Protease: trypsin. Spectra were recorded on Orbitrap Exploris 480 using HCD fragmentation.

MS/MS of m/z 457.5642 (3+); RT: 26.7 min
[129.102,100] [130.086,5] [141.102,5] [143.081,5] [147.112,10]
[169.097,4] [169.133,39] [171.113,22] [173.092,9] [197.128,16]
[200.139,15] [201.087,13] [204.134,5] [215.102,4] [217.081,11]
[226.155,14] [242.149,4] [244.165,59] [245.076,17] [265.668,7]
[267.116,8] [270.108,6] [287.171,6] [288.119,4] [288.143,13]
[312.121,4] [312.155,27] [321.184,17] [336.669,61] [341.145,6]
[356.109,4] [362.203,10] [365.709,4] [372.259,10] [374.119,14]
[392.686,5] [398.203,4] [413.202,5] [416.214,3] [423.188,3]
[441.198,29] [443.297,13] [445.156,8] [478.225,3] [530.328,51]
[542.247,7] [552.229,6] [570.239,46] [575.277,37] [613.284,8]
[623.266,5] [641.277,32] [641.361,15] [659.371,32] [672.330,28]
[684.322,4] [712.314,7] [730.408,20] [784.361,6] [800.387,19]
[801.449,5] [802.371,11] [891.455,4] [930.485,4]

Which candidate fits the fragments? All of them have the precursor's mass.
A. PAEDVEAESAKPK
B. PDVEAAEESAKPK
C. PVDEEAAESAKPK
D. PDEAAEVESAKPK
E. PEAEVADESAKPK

C, which is PVDEEAAESAKPK.

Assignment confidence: high
Peak annotations:
147.112 y1
244.165 y2
372.259 y3
443.297 y4
530.328 y5
265.668 y5(2+)
659.371 y6
730.408 y7
365.709 y7(2+)
801.449 y8
930.485 y9
197.128 b2
312.155 b3
441.198 b4
570.239 b5
641.277 b6
712.314 b7
129.102 y1-18
130.086 y1-17
226.155 y2-18
641.361 y6-18
321.184 y6-18(2+)
423.188 b4-18
552.229 b5-18
623.266 b6-18
169.133 a2
413.202 a4
542.247 a5
613.284 a6
684.322 a7
143.081 int(AA)
173.092 int(EA-28)
200.139 int(AK)
201.087 int(EA)
215.102 int(VD)
217.081 int(ES)
245.076 int(DE)
270.108 int(AES-18)
287.171 int(SAK)
288.119 int(AES)
356.109 int(DEE-18)
374.119 int(DEE)
416.214 int(ESAK)
445.156 int(DEEA)